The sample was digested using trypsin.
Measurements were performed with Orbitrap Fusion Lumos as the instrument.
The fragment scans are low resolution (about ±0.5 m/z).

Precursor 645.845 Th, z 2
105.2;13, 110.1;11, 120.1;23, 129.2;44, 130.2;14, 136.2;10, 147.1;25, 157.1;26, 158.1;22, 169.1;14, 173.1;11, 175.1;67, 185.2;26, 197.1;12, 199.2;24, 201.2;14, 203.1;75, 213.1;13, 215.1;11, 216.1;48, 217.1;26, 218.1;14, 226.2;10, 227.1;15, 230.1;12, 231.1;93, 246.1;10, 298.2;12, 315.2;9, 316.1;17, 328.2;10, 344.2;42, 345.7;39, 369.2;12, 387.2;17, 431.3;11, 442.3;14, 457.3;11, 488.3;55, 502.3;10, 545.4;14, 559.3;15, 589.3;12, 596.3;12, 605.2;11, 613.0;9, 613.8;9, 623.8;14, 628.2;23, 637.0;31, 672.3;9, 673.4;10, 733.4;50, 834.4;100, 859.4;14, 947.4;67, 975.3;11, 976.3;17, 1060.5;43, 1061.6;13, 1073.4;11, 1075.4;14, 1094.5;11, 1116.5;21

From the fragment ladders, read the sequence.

The precursor appears at m/z 645.845 with charge 2+; its neutral mass is 1289.675 Da.

y ladder as read from the C-terminus, with water plus a proton (19.018) as the base:
y1 175.1: +156.1 = R
y3 431.3: +256.2 = maybe K/Q + K/Q
y4 559.3: +128.0 = K/Q
y6 733.4: +174.1 = maybe S + S
y7 834.4: +101.0 = T
y8 947.4: +113.0 = L/I
y9 1060.5: +113.1 = L/I
From the last y ion up to MH+: 230.2 = a mass that would fit D + D, or E + T, or M + V

b series from the N-terminal end, starting value H+ (1.007):
b2 231.1: +230.1 = a mass that would fit D + D, or E + T, or M + V
b3 344.2: +113.1 = L/I
b4 457.3: +113.1 = L/I
b? 1116.5: +659.2 = an open gap
What remains between the final b ion and the whole peptide (MH+, less water)? 156.2 = R

Sequence with mass gaps: (230.1 Da)LLT(174.1 Da)(K/Q)(256.2 Da)R. I and L are not distinguished.

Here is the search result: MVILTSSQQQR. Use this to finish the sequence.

230.1 = MV (calculated 230.109)
174.1 = SS (calculated 174.064)
256.2 = QQ (calculated 256.117)
Total: 1289.676 Da calculated, 1289.675 Da from the precursor.

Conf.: almost certain
Peaks accounted for:
y1 175.1
y3 431.3
y4 559.3
y6 733.4
y7 834.4
y8 947.4
y9 1060.5
b2 231.1
b3 344.2
b4 457.3
b10 1116.5
y1-H2O 157.1
b2-H2O 213.1
a2 203.1
a3 316.1
precursor-H2O++ 637.0
y9 M+1 1061.6